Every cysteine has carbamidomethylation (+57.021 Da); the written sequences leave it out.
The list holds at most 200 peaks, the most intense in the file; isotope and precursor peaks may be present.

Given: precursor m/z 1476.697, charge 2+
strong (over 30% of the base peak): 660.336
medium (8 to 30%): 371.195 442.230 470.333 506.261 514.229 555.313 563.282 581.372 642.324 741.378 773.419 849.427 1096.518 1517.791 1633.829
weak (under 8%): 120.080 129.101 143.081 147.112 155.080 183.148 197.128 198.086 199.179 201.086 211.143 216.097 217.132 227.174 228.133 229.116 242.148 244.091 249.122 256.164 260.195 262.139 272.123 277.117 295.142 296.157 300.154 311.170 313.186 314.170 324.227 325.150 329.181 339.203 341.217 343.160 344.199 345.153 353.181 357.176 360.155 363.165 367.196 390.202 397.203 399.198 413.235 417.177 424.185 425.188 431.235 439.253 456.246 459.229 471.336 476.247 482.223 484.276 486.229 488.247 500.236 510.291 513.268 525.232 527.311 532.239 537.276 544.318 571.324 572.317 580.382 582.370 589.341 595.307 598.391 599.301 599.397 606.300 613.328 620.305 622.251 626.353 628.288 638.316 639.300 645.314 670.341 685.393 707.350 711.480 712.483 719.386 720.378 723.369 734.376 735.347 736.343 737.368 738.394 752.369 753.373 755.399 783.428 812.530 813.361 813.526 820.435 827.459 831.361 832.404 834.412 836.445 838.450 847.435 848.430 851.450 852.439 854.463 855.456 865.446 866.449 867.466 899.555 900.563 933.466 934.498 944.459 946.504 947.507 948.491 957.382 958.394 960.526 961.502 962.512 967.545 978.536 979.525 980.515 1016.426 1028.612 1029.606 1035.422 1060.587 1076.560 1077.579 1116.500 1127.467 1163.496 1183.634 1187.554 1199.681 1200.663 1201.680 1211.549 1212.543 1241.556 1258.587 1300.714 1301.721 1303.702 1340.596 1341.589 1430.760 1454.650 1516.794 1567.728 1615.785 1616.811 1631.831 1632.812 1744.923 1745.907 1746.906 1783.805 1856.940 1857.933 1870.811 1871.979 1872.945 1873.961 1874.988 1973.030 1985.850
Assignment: AAVEAIADLIDSSELNEDYCIPGPFDK (confidence 0.99)
Chemical formula: C129H198N30O47S
Share of listed intensity explained: 43%
Backbone bonds with an ion: 21 of 26
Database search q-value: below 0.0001
Order not shown by the fragments: S13-E14, L15-N16, Y19-C20, P24-F25
Ions assigned: y6 at 660.34, int. PGPFD at 514.23, b5 at 442.23, b8 at 741.38, y4 at 506.26, y7 at 773.42, b4 at 371.20, b6 at 555.31, y6-H2O at 642.32, y5 at 563.28, y9 at 1096.52, int. AVE at 300.15, b9 at 854.46, int. IP at 211.14, b7 at 626.35, y7-H2O at 755.40, b3 at 242.15, y17 at 1985.85, int. PFD at 360.16, y13 at 1567.73, int. NE-CO at 216.10, b8-H2O at 723.37, y11 at 1340.60, int. GPFD at 417.18, immonium F at 120.08, y10 at 1211.55, int. VE at 229.12, b10 at 967.55, int. IP-CO at 183.15, y2 at 262.14, b4-H2O at 353.18, int. EA at 201.09, y10+i at 1212.54, int. PG at 155.08, b9-H2O at 836.45, y15 at 1783.81, int. LN at 228.13, y1 at 147.11, y11+i at 1341.59, int. AIA at 256.16, y16 at 1870.81, y1-H2O at 129.10, int. NE at 244.09, y4-H2O at 488.25, int. ELN at 357.18, int. EAI at 314.17, b2 at 143.08
Another precursor seems to contribute: LLNTFFELVQIDSETGNESTIQPILK (2+, m/z 1475.28): b2 at 227.17, y2 at 260.20, b3 at 341.22, y4 at 470.33, y5 at 598.39, y6 at 711.48, y7 at 812.53, b7 at 865.45, y8 at 899.56, b8 at 978.54, y12 at 1300.71, y14 at 1516.79, y17 at 1872.95

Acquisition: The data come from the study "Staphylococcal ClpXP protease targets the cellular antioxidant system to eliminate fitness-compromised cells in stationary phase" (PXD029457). The sample is from Staphylococcus aureus. The peptides come from proteins digested with trypsin. Spectra were acquired on Orbitrap Fusion Lumos.